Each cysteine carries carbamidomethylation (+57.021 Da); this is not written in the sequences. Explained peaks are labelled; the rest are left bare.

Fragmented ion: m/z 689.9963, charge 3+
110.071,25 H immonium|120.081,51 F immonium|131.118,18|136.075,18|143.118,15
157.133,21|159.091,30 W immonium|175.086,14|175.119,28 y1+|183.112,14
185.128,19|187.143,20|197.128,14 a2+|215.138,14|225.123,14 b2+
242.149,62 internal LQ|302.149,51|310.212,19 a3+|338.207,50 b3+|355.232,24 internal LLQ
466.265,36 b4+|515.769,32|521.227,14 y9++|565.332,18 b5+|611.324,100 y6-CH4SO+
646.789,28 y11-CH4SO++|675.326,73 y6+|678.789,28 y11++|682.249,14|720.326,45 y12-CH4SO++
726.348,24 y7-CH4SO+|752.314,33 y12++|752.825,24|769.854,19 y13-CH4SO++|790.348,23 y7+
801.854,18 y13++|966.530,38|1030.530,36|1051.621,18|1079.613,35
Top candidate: [Gln->pyro-Glu]-QLLQVFWENHDPAQGM[Oxidation]R
Probability: 99%
Lower-ranked matches: nothing close
Molecular formula: C92H134N26O27S
Explained intensity: 66%
Cleavages seen: 9 of 16
Measured neutral mass: 2066.967 Da
Stretches of unproven order: Q1-L2, W7-E8, N9-H10, P12-M16

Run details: The digestion used trypsin. Instrument: Q Exactive (fragmentation by HCD).